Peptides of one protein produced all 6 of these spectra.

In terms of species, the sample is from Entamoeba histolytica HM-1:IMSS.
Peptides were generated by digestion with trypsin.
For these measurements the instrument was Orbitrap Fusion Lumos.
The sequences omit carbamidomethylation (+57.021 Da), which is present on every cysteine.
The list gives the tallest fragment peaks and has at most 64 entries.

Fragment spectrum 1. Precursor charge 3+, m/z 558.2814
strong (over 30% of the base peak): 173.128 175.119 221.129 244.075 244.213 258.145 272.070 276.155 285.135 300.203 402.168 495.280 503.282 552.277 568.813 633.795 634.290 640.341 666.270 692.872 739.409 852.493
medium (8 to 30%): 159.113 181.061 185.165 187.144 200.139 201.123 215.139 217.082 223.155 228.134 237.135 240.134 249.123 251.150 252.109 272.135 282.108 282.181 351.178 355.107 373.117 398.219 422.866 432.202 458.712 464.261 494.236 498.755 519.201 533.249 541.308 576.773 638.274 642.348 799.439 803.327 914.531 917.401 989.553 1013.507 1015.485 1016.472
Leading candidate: QCTFFHIVHNLEK (99%)
Fragment ions: int. NL-CO 200.139, int. TF-CO 221.129, int. HI-CO 223.155, int. NL 228.134, int. VH 237.135, int. TF 249.123, int. HI 251.150, int. HN 252.109, y2-H2O 258.145, b2-NH3 272.070, y2 276.155, int. FH 285.135, int. VHN 351.178, b3-NH3 373.117, int. FHI 398.219, b6-H2O^2 402.168, int. FFH 432.202, b7-H2O^2 458.712, int. IVHN 464.261, int. HNLE 494.236, y8^2 495.280, y4 503.282, b4-H2O 519.201, int. TFFH 533.249, precursor-H2O^3 552.277, y9^2 568.813, b9-H2O^2 576.773, b10-H2O^2 633.795, b10-NH3^2 634.290, y5 640.341, y10^2 642.348, b5-H2O 666.270, y11^2 692.872, y6 739.409, b6-H2O 803.327, y7 852.493, b7-NH3 917.401, y8 989.553, b8-H2O 1015.485, b8-NH3 1016.472

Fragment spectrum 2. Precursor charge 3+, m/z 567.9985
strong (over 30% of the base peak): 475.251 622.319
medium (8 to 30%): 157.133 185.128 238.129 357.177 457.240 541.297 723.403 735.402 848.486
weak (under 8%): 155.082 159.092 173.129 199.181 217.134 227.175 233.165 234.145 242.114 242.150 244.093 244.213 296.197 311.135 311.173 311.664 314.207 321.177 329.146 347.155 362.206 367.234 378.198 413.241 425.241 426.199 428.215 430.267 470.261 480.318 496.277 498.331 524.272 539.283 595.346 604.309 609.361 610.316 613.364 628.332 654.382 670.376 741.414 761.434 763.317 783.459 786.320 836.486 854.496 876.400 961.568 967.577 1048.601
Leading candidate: IALDQLSLILFPGSSK (99%)
Fragment ions: int. PG 155.082, a2 157.133, b2 185.128, int. LI-CO 199.181, int. LI 227.175, y2 234.145, y5^2 238.129, int. PGS 242.114, int. QL 242.150, int. DQ 244.093, int. LSL-H2O 296.197, y6^2 311.664, int. LSL 314.207, y3 321.177, int. PGSS 329.146, int. LDQ 357.177, y4 378.198, b4 413.241, int. ALDQ 428.215, y5-H2O 457.240, int. LDQL 470.261, y5 475.251, b5-NH3 524.272, b5 541.297, y6-H2O 604.309, y6 622.319, b6 654.382, b7-H2O 723.403, y7 735.402, b7 741.414, b8-H2O 836.486, y8 848.486, b8 854.496, y9 961.568, b9 967.577, y10 1048.601

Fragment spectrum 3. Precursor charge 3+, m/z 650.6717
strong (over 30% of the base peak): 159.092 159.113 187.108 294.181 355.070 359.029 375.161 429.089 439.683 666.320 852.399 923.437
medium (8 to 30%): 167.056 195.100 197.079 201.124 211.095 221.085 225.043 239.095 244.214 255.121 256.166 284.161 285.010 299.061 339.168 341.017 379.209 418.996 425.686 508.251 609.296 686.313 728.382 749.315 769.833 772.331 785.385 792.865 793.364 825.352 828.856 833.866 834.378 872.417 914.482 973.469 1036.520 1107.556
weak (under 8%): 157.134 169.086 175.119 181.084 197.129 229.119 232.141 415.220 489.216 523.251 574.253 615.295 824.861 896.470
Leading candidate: SVLDLTDVAIAWGTEFGR (99%)
Fragment ions: imm(W) 159.092, a2 159.113, y1 175.119, b2 187.108, y2 232.141, int. AIA 256.166, y3 379.209, b4 415.220, y4 508.251, y5 609.296, y6 666.320, y7 852.399, b9-H2O 896.470, b9 914.482, y8 923.437, y9 1036.520, y10 1107.556

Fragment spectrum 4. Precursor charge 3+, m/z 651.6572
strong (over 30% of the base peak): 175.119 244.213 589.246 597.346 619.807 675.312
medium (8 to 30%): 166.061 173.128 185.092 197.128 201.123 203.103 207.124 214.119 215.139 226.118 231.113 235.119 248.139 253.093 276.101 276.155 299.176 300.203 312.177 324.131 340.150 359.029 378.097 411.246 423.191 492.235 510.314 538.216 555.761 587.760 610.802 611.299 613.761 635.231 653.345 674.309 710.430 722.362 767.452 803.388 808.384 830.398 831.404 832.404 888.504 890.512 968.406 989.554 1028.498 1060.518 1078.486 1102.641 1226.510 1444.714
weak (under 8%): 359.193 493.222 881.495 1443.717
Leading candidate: QFPHPFACSNGISVVHR (99%)
Fragment ions: y1 175.119, a2 248.139, y5^2 299.176, y2 312.177, y3 411.246, b4-H2O 492.235, b8^2 493.222, y4 510.314, y5 597.346, b11-NH3^2 613.761, y6 710.430, y13^2 722.362, y7 767.452, b7-NH3 808.384, y8 881.495, b8-NH3 968.406, b11-NH3 1226.510, y13 1443.717, y13 isotope 1444.714

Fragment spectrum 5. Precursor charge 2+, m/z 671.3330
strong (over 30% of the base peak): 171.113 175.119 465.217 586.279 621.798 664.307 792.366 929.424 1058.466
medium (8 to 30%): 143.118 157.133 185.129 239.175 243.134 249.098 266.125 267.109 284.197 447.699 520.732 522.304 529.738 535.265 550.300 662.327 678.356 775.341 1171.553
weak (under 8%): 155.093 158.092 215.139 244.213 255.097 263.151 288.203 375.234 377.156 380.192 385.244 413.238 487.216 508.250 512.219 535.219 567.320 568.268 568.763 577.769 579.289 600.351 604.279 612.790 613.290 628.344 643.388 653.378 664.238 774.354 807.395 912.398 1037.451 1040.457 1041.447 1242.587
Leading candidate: VALEHQECSIR (99%)
Fragment ions: a2 143.118, int. AL-CO 157.133, y1-NH3 158.092, b2 171.113, y1 175.119, int. AL 185.129, int. LE-CO 215.139, int. LE 243.134, int. EH-H2O 249.098, int. HQ 266.125, int. EH 267.109, b3 284.197, y2 288.203, y3 375.234, int. LEH 380.192, a4 385.244, b4 413.238, y7^2 465.217, int. LEHQ 508.250, y8-H2O^2 520.732, a5 522.304, y8^2 529.738, y4 535.265, b5 550.300, y9-NH3^2 577.769, y9^2 586.279, y10-H2O^2 612.790, y10-NH3^2 613.290, y10^2 621.798, precursor-H2O^2 662.327, y5 664.307, b6 678.356, y6-H2O 774.354, y6-NH3 775.341, y6 792.366, b7 807.395, y7-NH3 912.398, y7 929.424, y8-H2O 1040.457, y8-NH3 1041.447, y8 1058.466, y9 1171.553, y10 1242.587

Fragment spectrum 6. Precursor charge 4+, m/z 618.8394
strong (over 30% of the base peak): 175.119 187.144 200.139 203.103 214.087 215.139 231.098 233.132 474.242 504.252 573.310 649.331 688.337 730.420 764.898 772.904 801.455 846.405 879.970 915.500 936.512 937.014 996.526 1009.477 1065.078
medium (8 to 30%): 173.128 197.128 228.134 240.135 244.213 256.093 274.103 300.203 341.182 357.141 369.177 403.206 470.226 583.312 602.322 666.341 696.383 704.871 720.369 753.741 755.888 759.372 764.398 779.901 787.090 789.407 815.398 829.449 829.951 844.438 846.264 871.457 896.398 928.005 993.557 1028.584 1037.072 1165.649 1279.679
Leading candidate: ITEGSILTIHQNHLNALITGNGR (99%)
Fragment ions: y1 175.119, a2 187.144, b2-H2O 197.128, int. LN-CO 200.139, int. TE-CO 203.103, b2 215.139, int. LN 228.134, int. TE 231.098, int. EGS-H2O 256.093, int. EGS 274.103, y4 403.206, b5-H2O 470.226, y5 504.252, b6-H2O 583.312, y7 730.420, y14-NH3^2 764.398, y14^2 772.904, y22^3 787.090, y8 801.455, y15^2 829.449, y15^2 isotope 829.951, y16-NH3^2 871.457, y16^2 879.970, y9 915.500, y17-NH3^2 928.005, y17^2 936.512, y17^2 isotope 937.014, y10 1028.584, y20^2 1065.078, y11 1165.649, y12 1279.679

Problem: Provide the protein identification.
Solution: Glycosyltransferase, putative (EHI_085980, C4M353).

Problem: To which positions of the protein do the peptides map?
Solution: ITEGSILTIHQNHLNALITGNGR (78-100), IALDQLSLILFPGSSK (108-123), VALEHQECSIR (771-781), QCTFFHIVHNLEK (1049-1061), QFPHPFACSNGISVVHR (1128-1144), SVLDLTDVAIAWGTEFGR (1348-1365).

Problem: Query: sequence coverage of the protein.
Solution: The protein has 1375 residues and they cover 98 of them (7%).